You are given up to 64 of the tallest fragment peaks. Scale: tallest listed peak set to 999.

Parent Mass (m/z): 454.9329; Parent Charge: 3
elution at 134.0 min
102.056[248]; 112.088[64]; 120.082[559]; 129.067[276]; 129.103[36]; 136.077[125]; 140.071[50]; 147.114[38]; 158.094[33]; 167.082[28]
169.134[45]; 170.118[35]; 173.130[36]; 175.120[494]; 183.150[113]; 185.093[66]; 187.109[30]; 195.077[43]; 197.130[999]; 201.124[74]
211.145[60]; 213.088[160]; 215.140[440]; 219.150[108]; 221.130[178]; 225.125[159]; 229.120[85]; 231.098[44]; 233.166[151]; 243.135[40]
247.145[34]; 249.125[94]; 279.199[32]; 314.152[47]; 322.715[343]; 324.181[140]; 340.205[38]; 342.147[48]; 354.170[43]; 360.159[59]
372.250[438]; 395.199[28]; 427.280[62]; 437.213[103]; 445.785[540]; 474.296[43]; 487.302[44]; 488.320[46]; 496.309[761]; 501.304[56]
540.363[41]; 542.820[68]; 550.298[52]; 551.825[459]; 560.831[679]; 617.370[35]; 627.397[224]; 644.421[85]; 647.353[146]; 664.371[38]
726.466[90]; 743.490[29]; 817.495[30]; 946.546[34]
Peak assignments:
  175.120 y(1)
  279.199 y(4)^2
  644.421 y(5)
  322.715 y(5)^2
  743.490 y(6)
  372.250 y(6)^2
  445.785 y(7)^2
  496.309 y(8)^2
  560.831 y(9)^2
  617.370 y(10)^2
  243.135 b(2)
  158.094 y(1)-NH3
  427.280 y(3)-NH3
  540.363 y(4)-NH3
  627.397 y(5)-NH3
  726.466 y(6)-NH3
  487.302 y(8)-H2O^2
  551.825 y(9)-H2O^2
  225.125 b(2)-H2O
  354.170 b(3)-H2O
  102.056 a(1)
  215.140 a(2)
  173.130 internal SL-CO
  187.109 internal VS
  201.124 internal SL
  213.088 internal ET-H2O
  219.150 internal FV-CO
  221.130 internal TF-CO
  231.098 internal ET
  247.145 internal FV
  249.125 internal TF
  112.088 imm R-NH3
  120.082 imm F
Candidate: EIETFVSLLRR
Probability: 0.99
Molecular formula: C61H103N17O18; Error: +7.5 ppm; Backbone bonds with an ion: 8 of 10; Species: Homo sapiens; Precursor neutral mass: 1361.777 Da; Stretches of unproven order: L8-R10

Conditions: The specimen is from Homo sapiens. The sample: method: Q Exactive, LC-MS/MS. The enzyme used for digestion was trypsin. Fragmentation was carried out by HCD.